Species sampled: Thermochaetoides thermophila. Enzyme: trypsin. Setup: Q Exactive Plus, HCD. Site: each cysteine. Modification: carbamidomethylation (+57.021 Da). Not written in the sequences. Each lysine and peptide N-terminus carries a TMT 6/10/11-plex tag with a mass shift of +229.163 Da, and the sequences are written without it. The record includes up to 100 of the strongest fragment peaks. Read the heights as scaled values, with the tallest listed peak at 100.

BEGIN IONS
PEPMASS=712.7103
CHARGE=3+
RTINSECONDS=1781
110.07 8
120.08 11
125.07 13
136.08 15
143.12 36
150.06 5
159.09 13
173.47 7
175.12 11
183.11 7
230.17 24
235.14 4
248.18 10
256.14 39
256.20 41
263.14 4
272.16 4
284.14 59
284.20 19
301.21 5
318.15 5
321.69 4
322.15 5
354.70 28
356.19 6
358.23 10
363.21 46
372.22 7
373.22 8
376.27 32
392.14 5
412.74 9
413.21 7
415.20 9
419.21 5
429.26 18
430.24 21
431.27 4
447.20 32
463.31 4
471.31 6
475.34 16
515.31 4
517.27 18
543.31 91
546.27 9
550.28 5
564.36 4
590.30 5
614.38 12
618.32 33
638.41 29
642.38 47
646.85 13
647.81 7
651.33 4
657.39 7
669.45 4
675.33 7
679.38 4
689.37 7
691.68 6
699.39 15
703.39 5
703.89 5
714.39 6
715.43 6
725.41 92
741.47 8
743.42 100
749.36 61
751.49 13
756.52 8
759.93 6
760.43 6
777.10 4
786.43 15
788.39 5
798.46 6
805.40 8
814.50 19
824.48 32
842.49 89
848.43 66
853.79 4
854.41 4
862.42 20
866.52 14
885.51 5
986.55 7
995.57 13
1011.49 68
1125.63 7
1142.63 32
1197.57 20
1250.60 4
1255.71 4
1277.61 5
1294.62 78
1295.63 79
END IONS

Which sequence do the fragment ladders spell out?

At charge 3+, a precursor m/z of 712.7103 gives a neutral mass of 2135.109 Da.

The y ions, taken from the C-terminus, build up from water plus a proton (19.018):
y1 175.12: +156.10 = R
y3 373.22: +198.10 = perhaps P + T (order unknown)
y4 430.24: +57.02 = G
y5 517.27: +87.03 = S
y6 618.32: +101.05 = T
y7 749.36: +131.04 = M
y8 848.43: +99.07 = V
y9 1011.49: +163.06 = Y
y10 1197.57: +186.08 = W
y11 1294.62: +97.05 = P
Between the last y ion and the whole peptide (MH+): 841.50 = an unresolved gap

Reading from the N-terminal end, the b series starts at a proton (1.007):
b1 301.21: +300.20 = A with the terminal +229.16
b2 358.23: +57.02 = G
b3 429.26: +71.03 = A
b4 543.31: +114.05 = N
b5 642.38: +99.07 = V
b6 743.42: +101.04 = T
b7 842.49: +99.07 = V
b9 1125.63: +283.14 = perhaps P + W (order unknown)

These steps get as far as AGANVTVPWYVMTSG{198.10}R, leaving the gaps open.

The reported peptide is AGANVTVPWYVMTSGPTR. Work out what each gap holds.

198.10 = PT (calculated 198.100)
Calculated mass 2135.104 Da; observed 2135.109 Da.

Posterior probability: 0.99
Fragment matches:
* 743.42 = b6+
* 725.41 = b6-H2O+
* 543.31 = b4+
* 842.49 = b7+
* 1295.63 = y11+ isotope
* 1294.62 = y11+
* 1011.49 = y9+
* 848.43 = y8+
* 749.36 = y7+
* 284.14 = PW internal
* 642.38 = b5+
* 256.14 = PW-CO internal
* 618.32 = y6+
* 447.20 = PWY internal
* 824.48 = b7-H2O+
* 230.17 = cleaved tag
* 430.24 = y4+
* 1197.57 = y10+
* 814.50 = a7+
* 429.26 = b3+
* 517.27 = y5+
* 136.08 = immonium Y
* 159.09 = immonium W
* 614.38 = a5+
* 175.12 = y1+
* 358.23 = b2+
* 546.27 = VPWY internal
* 373.22 = y3+
* 413.21 = y4-NH3+
* 647.81 = y11++
* 1125.63 = b9+
* 356.19 = y3-NH3+
* 1277.61 = y11-NH3+
* 301.21 = b1+
* 515.31 = a4+
* 263.14 = YV internal
* 235.14 = YV-CO internal